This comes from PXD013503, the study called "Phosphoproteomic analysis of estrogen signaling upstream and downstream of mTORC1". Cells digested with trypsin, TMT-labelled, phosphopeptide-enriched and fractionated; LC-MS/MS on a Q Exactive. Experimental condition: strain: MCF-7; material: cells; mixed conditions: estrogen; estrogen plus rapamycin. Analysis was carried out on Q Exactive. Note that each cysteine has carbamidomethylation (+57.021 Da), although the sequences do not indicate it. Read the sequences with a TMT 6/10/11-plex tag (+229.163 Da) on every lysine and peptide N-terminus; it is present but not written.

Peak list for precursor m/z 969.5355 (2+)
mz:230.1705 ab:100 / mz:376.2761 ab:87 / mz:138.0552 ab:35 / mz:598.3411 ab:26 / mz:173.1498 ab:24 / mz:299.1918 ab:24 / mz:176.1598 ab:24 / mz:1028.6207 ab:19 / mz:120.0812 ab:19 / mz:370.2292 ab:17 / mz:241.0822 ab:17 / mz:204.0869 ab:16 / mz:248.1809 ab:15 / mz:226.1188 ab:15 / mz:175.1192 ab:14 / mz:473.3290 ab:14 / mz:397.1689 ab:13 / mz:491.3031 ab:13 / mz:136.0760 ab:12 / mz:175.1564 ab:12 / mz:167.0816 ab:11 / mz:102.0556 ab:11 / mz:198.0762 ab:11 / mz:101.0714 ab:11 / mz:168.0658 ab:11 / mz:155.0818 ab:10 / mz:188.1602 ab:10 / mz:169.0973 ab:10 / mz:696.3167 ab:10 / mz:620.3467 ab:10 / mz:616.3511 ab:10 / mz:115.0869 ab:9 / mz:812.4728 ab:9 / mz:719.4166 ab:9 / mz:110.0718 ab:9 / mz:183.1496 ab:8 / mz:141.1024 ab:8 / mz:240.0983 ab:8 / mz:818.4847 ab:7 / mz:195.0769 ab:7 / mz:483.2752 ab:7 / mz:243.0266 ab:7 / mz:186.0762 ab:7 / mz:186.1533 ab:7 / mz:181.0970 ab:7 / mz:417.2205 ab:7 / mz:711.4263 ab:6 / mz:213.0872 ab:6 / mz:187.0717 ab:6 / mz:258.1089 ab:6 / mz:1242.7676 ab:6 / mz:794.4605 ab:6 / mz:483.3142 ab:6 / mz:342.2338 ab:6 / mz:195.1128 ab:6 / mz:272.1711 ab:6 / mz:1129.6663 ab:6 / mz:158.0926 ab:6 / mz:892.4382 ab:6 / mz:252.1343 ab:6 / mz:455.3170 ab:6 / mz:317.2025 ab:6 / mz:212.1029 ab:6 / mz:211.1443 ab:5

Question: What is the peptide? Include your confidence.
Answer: S(ph)AIDLTPIVVEDK
ID confidence: confident, 99%

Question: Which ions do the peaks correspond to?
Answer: 230.1705 is cleaved tag, 376.2761 is y1, 598.3411 is b4-H3PO4, 1028.6207 is y7, 370.2292 is b2-H3PO4, 397.1689 is b1, 491.3031 is y2, 102.0556 is imm(E), 696.3167 is b4, 620.3467 is y3, 812.4728 is b6-H3PO4, 719.4166 is y4, 818.4847 is y5, 711.4263 is b5-H3PO4, 483.3142 is b3-H3PO4, 1129.6663 is y8, 892.4382 is b6-H2O

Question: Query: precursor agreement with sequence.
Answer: Compared with the calculated m/z (969.5337), the error amounts to +1.9 ppm.